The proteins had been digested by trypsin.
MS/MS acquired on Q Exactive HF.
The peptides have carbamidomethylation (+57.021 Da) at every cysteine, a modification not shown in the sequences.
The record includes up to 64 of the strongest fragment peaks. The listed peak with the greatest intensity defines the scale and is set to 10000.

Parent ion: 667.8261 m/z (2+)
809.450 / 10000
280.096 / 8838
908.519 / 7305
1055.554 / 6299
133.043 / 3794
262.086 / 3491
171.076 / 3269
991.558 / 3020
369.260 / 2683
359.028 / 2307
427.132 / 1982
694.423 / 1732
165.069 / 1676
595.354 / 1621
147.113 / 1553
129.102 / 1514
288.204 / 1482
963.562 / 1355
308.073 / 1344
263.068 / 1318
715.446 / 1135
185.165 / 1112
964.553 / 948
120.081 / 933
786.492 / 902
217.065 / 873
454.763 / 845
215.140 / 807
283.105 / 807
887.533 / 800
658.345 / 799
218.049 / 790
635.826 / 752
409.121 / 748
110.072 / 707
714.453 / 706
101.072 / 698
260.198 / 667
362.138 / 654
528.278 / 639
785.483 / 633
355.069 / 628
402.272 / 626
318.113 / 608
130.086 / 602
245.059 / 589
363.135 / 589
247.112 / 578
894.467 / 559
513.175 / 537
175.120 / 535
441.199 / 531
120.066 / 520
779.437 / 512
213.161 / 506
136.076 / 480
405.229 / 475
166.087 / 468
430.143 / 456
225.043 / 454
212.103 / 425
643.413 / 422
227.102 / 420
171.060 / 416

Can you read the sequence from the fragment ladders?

A neutral mass of 1333.638 Da follows from the precursor at m/z 667.8261 with charge 2+.

y ladder, starting at 19.018 for water plus a proton, read from the C-terminus:
y1 120.066: +101.048 = T
y2 280.096: +160.030 = C(+57.02)
y3 427.132: +147.036 = M(+15.99)
Subtracting the last y ion from MH+: 907.51 = unidentified residues

b series (read from the N-terminus; start 1.007, a proton):
b2 213.161: +212.154 = a gap consistent with L/I + V
b3 369.260: +156.099 = R
b5 595.354: +226.094 = a gap consistent with E + P
b6 694.423: +99.069 = V
b7 809.450: +115.027 = D
b8 908.519: +99.069 = V
b9 1055.554: +147.035 = M(+15.99)
Last b ion to whole peptide (MH+, less water): 261.08 = a gap consistent with C(+57.02) + T, or M(+15.99) + N

Putting the steps together: <gap 212.154>R<gap 226.094>VDVM[Oxidation]CT. This is not a full sequence.

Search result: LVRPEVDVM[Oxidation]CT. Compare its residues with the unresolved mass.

212.154 = LV (calculated 212.152)
226.094 = PE (calculated 226.095)
The whole peptide comes to 1333.637 Da, against 1333.638 measured.

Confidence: 99%
Ion assignments: 809.450 (b(7)), 280.096 (y(2)), 908.519 (b(8)), 1055.554 (b(9)), 133.043 (immonium C(cam)), 262.086 (y(2)-H2O), 991.558 (b(9)-CH4SO), 369.260 (b(3)), 427.132 (y(3)), 694.423 (b(6)), 595.354 (b(5)), 308.073 (internal M[Oxidation]C), 185.165 (a(2)), 454.763 (b(8)^2+), 635.826 (precursor-CH4SO^2+), 409.121 (y(3)-H2O), 362.138 (internal DVM[Oxidation]), 528.278 (b(9)^2+), 363.135 (y(3)-CH4SO), 247.112 (internal VM[Oxidation]), 441.199 (internal PEVD), 120.066 (y(1)), 213.161 (b(2)), 405.229 (b(7)^2+), 227.102 (internal PE)